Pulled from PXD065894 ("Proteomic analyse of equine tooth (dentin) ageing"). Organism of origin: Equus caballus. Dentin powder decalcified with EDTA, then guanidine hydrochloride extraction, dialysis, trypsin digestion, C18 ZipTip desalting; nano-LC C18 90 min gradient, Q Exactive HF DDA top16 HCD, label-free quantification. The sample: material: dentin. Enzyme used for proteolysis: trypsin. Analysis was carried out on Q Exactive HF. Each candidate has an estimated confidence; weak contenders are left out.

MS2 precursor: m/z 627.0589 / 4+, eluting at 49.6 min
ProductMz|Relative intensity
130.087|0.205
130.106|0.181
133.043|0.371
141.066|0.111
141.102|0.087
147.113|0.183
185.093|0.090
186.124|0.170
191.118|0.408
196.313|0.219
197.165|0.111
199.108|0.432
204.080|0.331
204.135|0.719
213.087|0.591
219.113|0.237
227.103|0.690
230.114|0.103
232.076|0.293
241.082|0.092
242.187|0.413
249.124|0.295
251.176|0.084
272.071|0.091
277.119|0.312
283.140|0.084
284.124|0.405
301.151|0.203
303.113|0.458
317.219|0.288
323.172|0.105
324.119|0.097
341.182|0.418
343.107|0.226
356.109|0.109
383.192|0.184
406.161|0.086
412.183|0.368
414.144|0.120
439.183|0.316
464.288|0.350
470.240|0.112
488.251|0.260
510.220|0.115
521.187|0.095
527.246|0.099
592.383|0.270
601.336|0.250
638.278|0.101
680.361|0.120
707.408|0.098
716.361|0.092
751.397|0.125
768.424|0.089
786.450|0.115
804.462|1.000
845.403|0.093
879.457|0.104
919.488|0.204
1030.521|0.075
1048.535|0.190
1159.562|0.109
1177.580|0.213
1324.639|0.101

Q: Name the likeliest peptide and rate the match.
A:
1. LKPEPDAQC(+57.02)AAFQ(+0.98)EDPDKFLGK (highly likely)
2. LKPEPDAQC(+57.02)AAFQEDPDKFLGK as its M+1 isotope (less likely)
Deamidation and a 13C precursor both add about 1 Da.

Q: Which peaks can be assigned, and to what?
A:
- 147.11: y1
- 204.14: y2
- 317.22: y3
- 464.29: y4
- 592.38: y5
- 707.41: y6
- 804.46: y7
- 919.49: y8
- 1048.54: y9
- 1177.58: y10
- 1324.64: y11
- 242.19: b2
- 680.36: b6
- 751.40: b7
- 879.46: b8
- 130.09: y1-NH3
- 186.12: y2-H2O
- 786.45: y7-H2O
- 1030.52: y9-H2O
- 1159.56: y10-H2O
- 284.12: PDA internal
- 303.11: C(+57.02)AA internal
- 341.18: PDK internal
- 406.16: FQ(+0.98)E internal
- 412.18: PDAQ internal
- 439.18: PEPD internal
- 488.25: PDKF internal
- 510.22: PEPDA internal
- 521.19: FQ(+0.98)ED internal
- 601.34: PDKFL internal
- 638.28: PEPDAQ internal
- 133.04: immonium C(cam)